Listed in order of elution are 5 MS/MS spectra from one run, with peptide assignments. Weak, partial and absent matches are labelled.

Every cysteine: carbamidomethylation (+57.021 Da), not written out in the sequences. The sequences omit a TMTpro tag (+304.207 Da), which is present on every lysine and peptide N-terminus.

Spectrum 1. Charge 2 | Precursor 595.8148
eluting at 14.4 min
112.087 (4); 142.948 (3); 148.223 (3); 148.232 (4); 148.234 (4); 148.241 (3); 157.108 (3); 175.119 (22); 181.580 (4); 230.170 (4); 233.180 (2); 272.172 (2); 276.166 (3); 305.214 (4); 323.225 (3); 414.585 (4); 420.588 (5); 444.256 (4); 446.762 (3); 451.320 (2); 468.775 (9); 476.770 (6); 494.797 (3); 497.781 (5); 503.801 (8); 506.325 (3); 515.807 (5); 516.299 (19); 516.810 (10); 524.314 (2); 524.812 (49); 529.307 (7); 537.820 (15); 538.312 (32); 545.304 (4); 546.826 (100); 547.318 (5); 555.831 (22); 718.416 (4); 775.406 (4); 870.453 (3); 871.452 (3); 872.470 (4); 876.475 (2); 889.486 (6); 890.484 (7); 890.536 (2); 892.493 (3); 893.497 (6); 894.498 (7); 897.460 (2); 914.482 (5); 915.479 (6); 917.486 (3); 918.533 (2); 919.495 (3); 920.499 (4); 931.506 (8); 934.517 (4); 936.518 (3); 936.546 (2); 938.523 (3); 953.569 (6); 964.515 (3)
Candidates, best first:
  SRTS[+79.9663]VTR (0.70)
  SRT[+79.9663]SVTR (0.15)
  S[+79.9663]RTSVTR (0.10)
  SRTSVT[+79.9663]R (0.05)
Too few site-determining ions to place the modification firmly.
Matched peaks under the best match:
112.087 (4) "immonium R-NH3"; 142.948 (3) "?"; 148.223 (3) "?"; 148.232 (4) "?"; 148.234 (4) "?"; 148.241 (3) "?"; 157.108 (3) "y1-H2O"; 175.119 (22) "y1"; 181.580 (4) "?"; 230.170 (4) "?"; 233.180 (2) "?"; 272.172 (2) "?"; 276.166 (3) "y2"; 305.214 (4) "whole tag"; 323.225 (3) "?"; 414.585 (4) "?"; 420.588 (5) "?"; 444.256 (4) "y4-H3PO4"; 446.762 (3) "?"; 451.320 (2) "?"; 468.775 (9) "?"; 476.770 (6) "?"; 494.797 (3) "?"; 497.781 (5) "?"; 503.801 (8) "?"; 506.325 (3) "?"; 515.807 (5) "?"; 516.299 (19) "?"; 516.810 (10) "?"; 524.314 (2) "?"; 524.812 (49) "?"; 529.307 (7) "?"; 537.820 (15) "?"; 538.312 (32) "?"; 545.304 (4) "y5-H3PO4"; 546.826 (100) "p-H3PO4^2+"; 547.318 (5) "?"; 555.831 (22) "?"; 718.416 (4) "b4-H3PO4"; 775.406 (4) "?"; 870.453 (3) "?"; 871.452 (3) "?"; 872.470 (4) "?"; 876.475 (2) "?"; 889.486 (6) "?"; 890.484 (7) "?"; 890.536 (2) "?"; 892.493 (3) "?"; 893.497 (6) "?"; 894.498 (7) "?"; 897.460 (2) "b5-H2O"; 914.482 (5) "?"; 915.479 (6) "b5"; 917.486 (3) "?"; 918.533 (2) "b6-H3PO4"; 919.495 (3) "?"; 920.499 (4) "?"; 931.506 (8) "?"; 934.517 (4) "?"; 936.518 (3) "?"; 936.546 (2) "?"; 938.523 (3) "?"; 953.569 (6) "?"; 964.515 (3) "?"

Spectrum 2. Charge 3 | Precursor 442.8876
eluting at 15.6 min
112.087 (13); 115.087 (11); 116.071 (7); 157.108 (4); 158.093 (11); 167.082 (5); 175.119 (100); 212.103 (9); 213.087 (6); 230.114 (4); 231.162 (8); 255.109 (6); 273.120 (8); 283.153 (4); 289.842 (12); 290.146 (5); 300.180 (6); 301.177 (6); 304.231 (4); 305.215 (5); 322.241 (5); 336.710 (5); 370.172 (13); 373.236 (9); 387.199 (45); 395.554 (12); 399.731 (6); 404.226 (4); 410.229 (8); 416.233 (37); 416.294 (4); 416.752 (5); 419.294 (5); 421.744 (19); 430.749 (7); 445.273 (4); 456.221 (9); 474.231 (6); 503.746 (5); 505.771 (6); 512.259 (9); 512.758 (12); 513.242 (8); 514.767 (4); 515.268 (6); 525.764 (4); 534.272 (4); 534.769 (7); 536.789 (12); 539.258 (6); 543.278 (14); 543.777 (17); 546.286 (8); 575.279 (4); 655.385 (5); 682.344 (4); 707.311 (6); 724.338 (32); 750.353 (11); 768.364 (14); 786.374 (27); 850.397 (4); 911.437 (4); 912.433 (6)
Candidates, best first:
  RPNTS[+79.9663]PDR (0.75)
  RPNT[+79.9663]SPDR (0.20)
Too few site-determining ions to place the modification firmly.
Matched peaks under the best match:
112.087 (13) "immonium R-NH3"; 115.087 (11) "?"; 116.071 (7) "?"; 157.108 (4) "y1-H2O"; 158.093 (11) "y1-NH3"; 167.082 (5) "?"; 175.119 (100) "y1"; 212.103 (9) "?"; 213.087 (6) "?"; 230.114 (4) "?"; 231.162 (8) "b1^2+"; 255.109 (6) "?"; 273.120 (8) "y2-NH3"; 283.153 (4) "?"; 289.842 (12) "?"; 290.146 (5) "y2"; 300.180 (6) "?"; 301.177 (6) "?"; 304.231 (4) "?"; 305.215 (5) "whole tag"; 322.241 (5) "?"; 336.710 (5) "b3^2+"; 370.172 (13) "y3-NH3"; 373.236 (9) "?"; 387.199 (45) "y3"; 395.554 (12) "?"; 399.731 (6) "?"; 404.226 (4) "?"; 410.229 (8) "p-H3PO4^3+"; 416.233 (37) "?"; 416.294 (4) "?"; 416.752 (5) "?"; 419.294 (5) "?"; 421.744 (19) "b5-H3PO4^2+"; 430.749 (7) "?"; 445.273 (4) "?"; 456.221 (9) "y4-H3PO4"; 474.231 (6) "?"; 503.746 (5) "?"; 505.771 (6) "?"; 512.259 (9) "?"; 512.758 (12) "?"; 513.242 (8) "?"; 514.767 (4) "?"; 515.268 (6) "?"; 525.764 (4) "?"; 534.272 (4) "?"; 534.769 (7) "?"; 536.789 (12) "?"; 539.258 (6) "?"; 543.278 (14) "?"; 543.777 (17) "?"; 546.286 (8) "?"; 575.279 (4) "?"; 655.385 (5) "b3-NH3"; 682.344 (4) "?"; 707.311 (6) "?"; 724.338 (32) "?"; 750.353 (11) "?"; 768.364 (14) "y7-H3PO4"; 786.374 (27) "?"; 850.397 (4) "?"; 911.437 (4) "?"; 912.433 (6) "?"

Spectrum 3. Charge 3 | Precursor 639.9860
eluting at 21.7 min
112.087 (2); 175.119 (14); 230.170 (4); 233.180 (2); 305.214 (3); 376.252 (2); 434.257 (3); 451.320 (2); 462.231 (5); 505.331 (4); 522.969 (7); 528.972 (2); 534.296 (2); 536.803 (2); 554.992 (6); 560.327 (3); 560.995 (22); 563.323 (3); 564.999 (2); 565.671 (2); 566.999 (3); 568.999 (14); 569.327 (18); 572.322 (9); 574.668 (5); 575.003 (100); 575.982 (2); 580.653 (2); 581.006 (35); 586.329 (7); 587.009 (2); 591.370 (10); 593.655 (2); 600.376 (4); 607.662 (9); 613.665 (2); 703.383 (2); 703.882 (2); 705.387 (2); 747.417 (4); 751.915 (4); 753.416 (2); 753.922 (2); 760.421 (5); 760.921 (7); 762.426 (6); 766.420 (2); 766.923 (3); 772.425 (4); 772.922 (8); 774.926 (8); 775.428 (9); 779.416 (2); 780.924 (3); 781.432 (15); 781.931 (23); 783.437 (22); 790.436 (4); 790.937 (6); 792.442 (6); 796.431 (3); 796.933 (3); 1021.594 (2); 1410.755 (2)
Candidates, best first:
  ATKS[+79.9663]GS[+79.9663]RGTER (0.40)
  AT[+79.9663]KSGS[+79.9663]RGTER (0.25)
  AT[+79.9663]KS[+79.9663]GSRGTER (0.20)
Too few site-determining ions to place the modification firmly.
Matched peaks under the best match:
112.087 (2) "immonium R-NH3"; 175.119 (14) "y1"; 230.170 (4) "?"; 233.180 (2) "?"; 305.214 (3) "whole tag"; 376.252 (2) "b1"; 434.257 (3) "?"; 451.320 (2) "?"; 462.231 (5) "y4"; 505.331 (4) "?"; 522.969 (7) "?"; 528.972 (2) "?"; 534.296 (2) "?"; 536.803 (2) "?"; 554.992 (6) "?"; 560.327 (3) "?"; 560.995 (22) "?"; 563.323 (3) "?"; 564.999 (2) "?"; 565.671 (2) "?"; 566.999 (3) "?"; 568.999 (14) "?"; 569.327 (18) "?"; 572.322 (9) "?"; 574.668 (5) "?"; 575.003 (100) "?"; 575.982 (2) "?"; 580.653 (2) "?"; 581.006 (35) "?"; 586.329 (7) "?"; 587.009 (2) "?"; 591.370 (10) "?"; 593.655 (2) "?"; 600.376 (4) "?"; 607.662 (9) "?"; 613.665 (2) "?"; 703.383 (2) "?"; 703.882 (2) "?"; 705.387 (2) "?"; 747.417 (4) "?"; 751.915 (4) "?"; 753.416 (2) "?"; 753.922 (2) "?"; 760.421 (5) "?"; 760.921 (7) "?"; 762.426 (6) "?"; 766.420 (2) "?"; 766.923 (3) "?"; 772.425 (4) "?"; 772.922 (8) "?"; 774.926 (8) "?"; 775.428 (9) "?"; 779.416 (2) "?"; 780.924 (3) "?"; 781.432 (15) "?"; 781.931 (23) "?"; 783.437 (22) "?"; 790.436 (4) "?"; 790.937 (6) "?"; 792.442 (6) "?"; 796.431 (3) "?"; 796.933 (3) "?"; 1021.594 (2) "?"; 1410.755 (2) "?"

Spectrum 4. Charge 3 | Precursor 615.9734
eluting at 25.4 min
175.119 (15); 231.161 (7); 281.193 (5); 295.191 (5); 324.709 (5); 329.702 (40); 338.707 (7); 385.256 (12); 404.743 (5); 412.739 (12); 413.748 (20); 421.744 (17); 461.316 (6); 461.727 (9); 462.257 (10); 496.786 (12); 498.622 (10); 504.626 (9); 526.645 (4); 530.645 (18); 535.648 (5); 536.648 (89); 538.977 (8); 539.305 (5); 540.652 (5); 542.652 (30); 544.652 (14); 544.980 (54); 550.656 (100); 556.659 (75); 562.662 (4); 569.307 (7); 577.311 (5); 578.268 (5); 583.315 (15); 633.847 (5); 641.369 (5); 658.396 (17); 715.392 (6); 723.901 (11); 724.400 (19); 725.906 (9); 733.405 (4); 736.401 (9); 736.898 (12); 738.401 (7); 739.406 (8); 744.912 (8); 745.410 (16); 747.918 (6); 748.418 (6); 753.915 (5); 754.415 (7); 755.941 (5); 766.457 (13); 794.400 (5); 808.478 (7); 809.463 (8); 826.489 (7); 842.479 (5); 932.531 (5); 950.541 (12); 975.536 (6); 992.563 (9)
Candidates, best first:
  RQS[+79.9663]PS[+79.9663]PSTRPIR (0.98)
PTMs: phosphorylation on S3 and phosphorylation on S5
Chemical formula: C65[13C]7H127N23[15N]2O27P2
Matched peaks:
175.119 (15) "y1"; 231.161 (7) "b1^2+"; 281.193 (5) "?"; 295.191 (5) "b2^2+"; 324.709 (5) "?"; 329.702 (40) "b3-H3PO4^2+"; 338.707 (7) "?"; 385.256 (12) "y3"; 404.743 (5) "y7-H2O^2+"; 412.739 (12) "?"; 413.748 (20) "y7^2+"; 421.744 (17) "?"; 461.316 (6) "b1"; 461.727 (9) "b5-H3PO4^2+"; 462.257 (10) "?"; 496.786 (12) "y9-H3PO4^2+"; 498.622 (10) "?"; 504.626 (9) "?"; 526.645 (4) "?"; 530.645 (18) "?"; 535.648 (5) "?"; 536.648 (89) "?"; 538.977 (8) "?"; 539.305 (5) "?"; 540.652 (5) "?"; 542.652 (30) "?"; 544.652 (14) "?"; 544.980 (54) "?"; 550.656 (100) "?"; 556.659 (75) "?"; 562.662 (4) "?"; 569.307 (7) "?"; 577.311 (5) "?"; 578.268 (5) "?"; 583.315 (15) "p-H3PO4^3+"; 633.847 (5) "?"; 641.369 (5) "?"; 658.396 (17) "b3-H3PO4"; 715.392 (6) "?"; 723.901 (11) "?"; 724.400 (19) "?"; 725.906 (9) "?"; 733.405 (4) "?"; 736.401 (9) "?"; 736.898 (12) "?"; 738.401 (7) "?"; 739.406 (8) "?"; 744.912 (8) "?"; 745.410 (16) "?"; 747.918 (6) "?"; 748.418 (6) "?"; 753.915 (5) "?"; 754.415 (7) "?"; 755.941 (5) "?"; 766.457 (13) "?"; 794.400 (5) "?"; 808.478 (7) "y7-H2O"; 809.463 (8) "y7-NH3"; 826.489 (7) "y7"; 842.479 (5) "?"; 932.531 (5) "?"; 950.541 (12) "?"; 975.536 (6) "?"; 992.563 (9) "y9-H3PO4"

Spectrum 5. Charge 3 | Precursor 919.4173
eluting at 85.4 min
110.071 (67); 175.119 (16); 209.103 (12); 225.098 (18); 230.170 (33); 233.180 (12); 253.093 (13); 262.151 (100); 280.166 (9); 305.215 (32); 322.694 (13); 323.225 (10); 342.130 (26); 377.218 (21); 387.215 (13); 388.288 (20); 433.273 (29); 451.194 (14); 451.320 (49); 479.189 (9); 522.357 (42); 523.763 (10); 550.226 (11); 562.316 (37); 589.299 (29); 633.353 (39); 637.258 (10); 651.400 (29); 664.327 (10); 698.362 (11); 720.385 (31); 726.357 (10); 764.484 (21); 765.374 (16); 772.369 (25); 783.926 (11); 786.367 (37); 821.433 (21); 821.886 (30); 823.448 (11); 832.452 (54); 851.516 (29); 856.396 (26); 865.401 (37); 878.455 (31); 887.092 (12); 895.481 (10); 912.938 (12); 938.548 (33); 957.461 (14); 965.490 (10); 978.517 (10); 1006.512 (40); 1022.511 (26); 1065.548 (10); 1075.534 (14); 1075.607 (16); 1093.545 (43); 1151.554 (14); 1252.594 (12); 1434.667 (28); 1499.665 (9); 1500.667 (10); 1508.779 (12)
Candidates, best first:
  RNS[+79.9663]EGSELSCTEGSLTSSLDSR (0.98)
PTMs: phosphorylation on S3
Chemical formula: C99[13C]7H180N31[15N]2O48PS
Matched peaks:
110.071 (67) "?"; 175.119 (16) "y1"; 209.103 (12) "?"; 225.098 (18) "?"; 230.170 (33) "?"; 233.180 (12) "?"; 253.093 (13) "?"; 262.151 (100) "y2"; 280.166 (9) "?"; 305.215 (32) "whole tag"; 322.694 (13) "b3-H3PO4^2+"; 323.225 (10) "?"; 342.130 (26) "?"; 377.218 (21) "?"; 387.215 (13) "b4-H3PO4^2+"; 388.288 (20) "?"; 433.273 (29) "?"; 451.194 (14) "?"; 451.320 (49) "?"; 479.189 (9) "?"; 522.357 (42) "?"; 523.763 (10) "b7-H3PO4^2+"; 550.226 (11) "?"; 562.316 (37) "?"; 589.299 (29) "?"; 633.353 (39) "?"; 637.258 (10) "?"; 651.400 (29) "?"; 664.327 (10) "y6"; 698.362 (11) "?"; 720.385 (31) "?"; 726.357 (10) "?"; 764.484 (21) "?"; 765.374 (16) "y7"; 772.369 (25) "?"; 783.926 (11) "?"; 786.367 (37) "?"; 821.433 (21) "?"; 821.886 (30) "?"; 823.448 (11) "?"; 832.452 (54) "?"; 851.516 (29) "?"; 856.396 (26) "?"; 865.401 (37) "?"; 878.455 (31) "y8"; 887.092 (12) "?"; 895.481 (10) "?"; 912.938 (12) "?"; 938.548 (33) "?"; 957.461 (14) "?"; 965.490 (10) "y9"; 978.517 (10) "?"; 1006.512 (40) "?"; 1022.511 (26) "y10"; 1065.548 (10) "?"; 1075.534 (14) "?"; 1075.607 (16) "?"; 1093.545 (43) "?"; 1151.554 (14) "y11"; 1252.594 (12) "y12"; 1434.667 (28) "?"; 1499.665 (9) "y14"; 1500.667 (10) "y14 iso1"; 1508.779 (12) "?"

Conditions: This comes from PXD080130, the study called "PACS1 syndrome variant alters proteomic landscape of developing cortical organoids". Organism: Homo sapiens. Sample details: material: cortical organoids. Digestion: trypsin. Which instrument and fragmentation? Orbitrap Fusion Lumos and HCD.